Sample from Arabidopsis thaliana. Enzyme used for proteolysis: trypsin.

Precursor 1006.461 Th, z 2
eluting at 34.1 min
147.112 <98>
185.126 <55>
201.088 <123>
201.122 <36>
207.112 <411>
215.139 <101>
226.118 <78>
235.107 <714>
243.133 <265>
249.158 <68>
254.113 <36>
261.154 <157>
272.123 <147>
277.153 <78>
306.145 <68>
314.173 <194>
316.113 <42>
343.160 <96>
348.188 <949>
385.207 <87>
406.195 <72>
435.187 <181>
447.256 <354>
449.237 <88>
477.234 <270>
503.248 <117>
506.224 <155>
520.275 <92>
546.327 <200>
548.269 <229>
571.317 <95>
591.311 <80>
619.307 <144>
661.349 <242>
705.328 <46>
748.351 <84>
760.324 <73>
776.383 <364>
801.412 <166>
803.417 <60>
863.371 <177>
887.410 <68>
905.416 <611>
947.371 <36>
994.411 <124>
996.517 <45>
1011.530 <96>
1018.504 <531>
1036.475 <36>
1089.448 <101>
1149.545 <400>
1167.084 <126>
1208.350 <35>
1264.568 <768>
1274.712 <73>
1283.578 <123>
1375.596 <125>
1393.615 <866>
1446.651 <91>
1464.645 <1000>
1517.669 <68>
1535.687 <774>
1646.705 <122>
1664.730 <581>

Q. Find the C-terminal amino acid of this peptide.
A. K (lysine).

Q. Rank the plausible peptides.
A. AYIEAAEDMLEDDVVSNK (99%)

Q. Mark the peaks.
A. {"y1": 147.112, "y2": 261.154, "y4": 447.256, "y5": 546.327, "y6": 661.349, "y7": 776.383, "y8": 905.416, "y9": 1018.504, "y10": 1149.545, "y11": 1264.568, "y12": 1393.615, "y13": 1464.645, "y14": 1535.687, "b2": 235.107, "b3": 348.188, "b4": 477.234, "b5": 548.269, "b6": 619.307, "b7": 748.351, "b8": 863.371, "b9": 994.411, "b15": 1664.730, "y8-H2O": 887.410, "y12-H2O": 1375.596, "y13-H2O": 1446.651, "y14-H2O": 1517.669, "b15-H2O": 1646.705, "a2": 207.112, "a4": 449.237, "a5": 520.275, "a6": 591.311, "internal EA": 201.088, "internal IE-CO": 215.139, "internal IE": 243.133, "internal YI-CO": 249.158, "internal EAA-H2O": 254.113, "internal EAA": 272.123, "internal YI": 277.153, "internal IEA": 314.173, "internal AED": 316.113, "internal IEAA": 385.207, "internal YIE": 406.195}

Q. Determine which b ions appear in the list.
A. b2, b3, b4, b5, b6, b7, b8, b9 and b15.

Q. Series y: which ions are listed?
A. y1, y2, y4, y5, y6, y7, y8, y9, y10, y11, y12, y13 and y14.